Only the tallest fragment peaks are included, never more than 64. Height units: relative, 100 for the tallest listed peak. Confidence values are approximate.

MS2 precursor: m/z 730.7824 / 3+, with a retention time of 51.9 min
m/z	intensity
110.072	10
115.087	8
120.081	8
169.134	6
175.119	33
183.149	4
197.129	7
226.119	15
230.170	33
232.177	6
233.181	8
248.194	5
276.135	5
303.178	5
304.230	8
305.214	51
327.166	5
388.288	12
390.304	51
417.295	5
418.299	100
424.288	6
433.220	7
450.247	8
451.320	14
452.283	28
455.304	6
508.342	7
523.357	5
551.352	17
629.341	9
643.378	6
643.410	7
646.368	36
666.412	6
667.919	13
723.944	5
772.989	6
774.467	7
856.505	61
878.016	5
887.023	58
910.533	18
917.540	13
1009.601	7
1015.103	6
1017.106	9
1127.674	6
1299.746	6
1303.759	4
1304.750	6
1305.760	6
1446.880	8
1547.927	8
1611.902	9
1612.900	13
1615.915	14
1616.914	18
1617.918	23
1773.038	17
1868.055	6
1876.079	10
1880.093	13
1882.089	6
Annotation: 175.119 is y1; 303.178 is y2; 450.247 is y3; 646.368 is y5; 856.505 is y7; 1446.880 is y10; 723.944 is y10^2; 1547.927 is y11; 774.467 is y11^2; 1773.038 is y13; 887.023 is y13^2; 418.299 is b1; 643.410 is b3; 667.919 is b7^2; 772.989 is b9^2; 433.220 is y3-NH3; 629.341 is y5-NH3; 878.016 is y13-H2O^2; 390.304 is a1; 169.134 is PV-CO internal; 197.129 is PV internal; 226.119 is PQ internal; 276.135 is FQ internal; 327.166 is PQT internal; 917.540 is PQTGTK(tmtpro) internal; 120.081 is imm. F; 305.214 is intact tag
Sequence: (tmtpro)-LPQTGTK(tmtpro)PLPVFQR
Match confidence: 0.99
Modifications: a TMTpro tag on the N-terminus and a TMTpro tag on K7; Error: +3.3 ppm; Intensity explained: 60%; Backbone bonds with an ion: 8 of 13; Source protein: Nesprin-2 (Syne2, Q6ZWQ0); Residues: 3946-3959; Species: Mus musculus; Residues whose order the peaks leave open: P2-Q3, G5-K7, P8-L9, P10-V11

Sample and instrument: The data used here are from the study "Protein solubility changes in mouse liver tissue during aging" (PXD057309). Species sampled: Mus musculus. Recorded for this sample: run type: fraction series; material: liver; fraction: 15. Protease: trypsin. Recorded with HCD fragmentation (instrument: Orbitrap Exploris 480).